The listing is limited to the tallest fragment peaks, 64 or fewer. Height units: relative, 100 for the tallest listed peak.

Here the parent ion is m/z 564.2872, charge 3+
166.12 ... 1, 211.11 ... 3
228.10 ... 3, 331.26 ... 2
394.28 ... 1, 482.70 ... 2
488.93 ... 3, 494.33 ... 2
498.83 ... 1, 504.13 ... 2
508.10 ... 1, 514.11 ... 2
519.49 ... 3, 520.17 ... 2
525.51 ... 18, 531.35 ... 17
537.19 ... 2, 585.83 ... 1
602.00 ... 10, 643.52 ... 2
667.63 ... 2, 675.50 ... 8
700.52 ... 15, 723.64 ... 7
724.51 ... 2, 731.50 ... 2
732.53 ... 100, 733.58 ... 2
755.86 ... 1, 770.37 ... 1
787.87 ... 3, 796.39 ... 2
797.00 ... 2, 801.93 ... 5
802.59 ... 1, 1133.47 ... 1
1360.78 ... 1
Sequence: VQNM[Oxidation]SQSIEVLDRR 0.99
Measured neutral mass: 1689.840 Da
Interpreted peaks: 732.53 y12 2+ | 525.51 y13-H2O 3+ | 531.35 y13 3+ | 602.00 y10 2+ | 675.50 y11 2+ | 723.64 y12-H2O 2+ | 228.10 b2 | 211.11 b2-NH3 | 796.39 y13 2+

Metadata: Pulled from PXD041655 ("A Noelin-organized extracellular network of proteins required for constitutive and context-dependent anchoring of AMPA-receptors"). The study covers Mus musculus and Rattus norvegicus. Sample conditions: method: Orbitrap Elite, nanoLC-MS/MS, CID top-10, positive; genotype: wild type; treatment: affinity purification with anti-His-tag antibody. The digestion used trypsin. Precursor fragmentation: CID. The fragment scans are low resolution (about ±0.5 m/z).